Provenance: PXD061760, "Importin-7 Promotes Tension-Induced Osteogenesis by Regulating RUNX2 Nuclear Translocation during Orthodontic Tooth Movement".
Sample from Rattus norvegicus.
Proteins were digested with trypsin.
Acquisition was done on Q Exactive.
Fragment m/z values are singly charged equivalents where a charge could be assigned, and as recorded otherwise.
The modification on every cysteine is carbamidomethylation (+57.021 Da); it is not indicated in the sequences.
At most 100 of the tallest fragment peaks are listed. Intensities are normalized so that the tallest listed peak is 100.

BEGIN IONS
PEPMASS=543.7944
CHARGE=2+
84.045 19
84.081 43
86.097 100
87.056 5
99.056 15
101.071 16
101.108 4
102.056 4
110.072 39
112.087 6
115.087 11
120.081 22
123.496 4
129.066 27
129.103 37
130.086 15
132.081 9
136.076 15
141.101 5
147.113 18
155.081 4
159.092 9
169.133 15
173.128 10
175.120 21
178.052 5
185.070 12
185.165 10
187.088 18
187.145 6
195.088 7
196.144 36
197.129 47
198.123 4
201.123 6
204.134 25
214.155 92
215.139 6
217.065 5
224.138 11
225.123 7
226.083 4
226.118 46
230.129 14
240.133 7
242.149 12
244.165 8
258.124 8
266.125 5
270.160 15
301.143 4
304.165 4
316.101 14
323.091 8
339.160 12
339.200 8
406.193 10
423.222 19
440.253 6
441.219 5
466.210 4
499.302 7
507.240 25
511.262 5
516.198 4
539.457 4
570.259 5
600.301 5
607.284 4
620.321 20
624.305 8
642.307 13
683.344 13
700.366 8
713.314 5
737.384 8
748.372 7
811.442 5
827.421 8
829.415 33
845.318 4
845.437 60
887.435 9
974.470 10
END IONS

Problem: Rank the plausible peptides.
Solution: QIPQITSDGK (99%)

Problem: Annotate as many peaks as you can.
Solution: imm(L/I) 86.097, a2+ 214.155, y8+ 845.437, imm(K-NH3) 84.081, y1-H2O+ 129.103, y2+ 204.134, y5+ 507.240, y6+ 620.321, imm(Q-NH3) 84.045, y8++ 423.222, y1+ 147.113, a1+ 101.071, y1-NH3+ 130.086, int. PQITSD 642.307, b2+ 242.149, b2-H2O+ 224.138, y4+ 406.193, b3+ 339.200, y8-H2O+ 827.421, y7+ 748.372, b2-NH3+ 225.123, int. PQIT 440.253, imm(K) 101.108